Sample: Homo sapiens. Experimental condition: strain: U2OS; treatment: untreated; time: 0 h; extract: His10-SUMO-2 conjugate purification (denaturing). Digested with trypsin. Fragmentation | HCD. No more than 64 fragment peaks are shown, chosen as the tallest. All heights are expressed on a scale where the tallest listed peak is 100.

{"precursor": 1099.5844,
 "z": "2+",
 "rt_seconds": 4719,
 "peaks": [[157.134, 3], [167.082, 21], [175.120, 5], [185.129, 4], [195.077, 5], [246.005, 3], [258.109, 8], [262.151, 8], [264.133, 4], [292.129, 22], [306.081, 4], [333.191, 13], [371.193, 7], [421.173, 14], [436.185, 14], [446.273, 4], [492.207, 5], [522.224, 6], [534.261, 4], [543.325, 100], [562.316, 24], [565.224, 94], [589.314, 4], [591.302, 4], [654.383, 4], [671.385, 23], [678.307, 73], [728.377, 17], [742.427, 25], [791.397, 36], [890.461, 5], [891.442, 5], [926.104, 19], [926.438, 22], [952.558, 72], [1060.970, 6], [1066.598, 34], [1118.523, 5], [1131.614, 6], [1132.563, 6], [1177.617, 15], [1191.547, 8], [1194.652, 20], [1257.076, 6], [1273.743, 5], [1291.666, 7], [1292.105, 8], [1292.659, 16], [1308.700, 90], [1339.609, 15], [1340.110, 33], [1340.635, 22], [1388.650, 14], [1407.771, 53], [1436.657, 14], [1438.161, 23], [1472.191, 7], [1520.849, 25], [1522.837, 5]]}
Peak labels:
157.134	IA-CO internal
175.120	y1
185.129	IA internal
258.109	QE internal
262.151	y2
264.133	YQ-CO internal
292.129	YQ internal
333.191	y3
371.193	QEL internal
421.173	YQE internal
436.185	b3
446.273	y4
543.325	y5
565.224	b4
589.314	y11-NH3++
671.385	y6
678.307	b5
742.427	y7
791.397	b6
890.461	b7
952.558	y9
1066.598	y10
1132.563	b9
1177.617	y11-NH3
1194.652	y11
1291.666	y12-NH3
1308.700	y12
1407.771	y13
1520.849	y14
Top candidate: [Carbamyl]-TYQELLVNQNPIAQPLASR (prob. 99%)
Mods: carbamylation on the N-terminus
Monoisotopic mass: 2197.1491 Da
Cleavages seen: 15 of 18
From protein: H/ACA ribonucleoprotein complex subunit 2 (NHP2, Q9NX24)
Protein's organism: Homo sapiens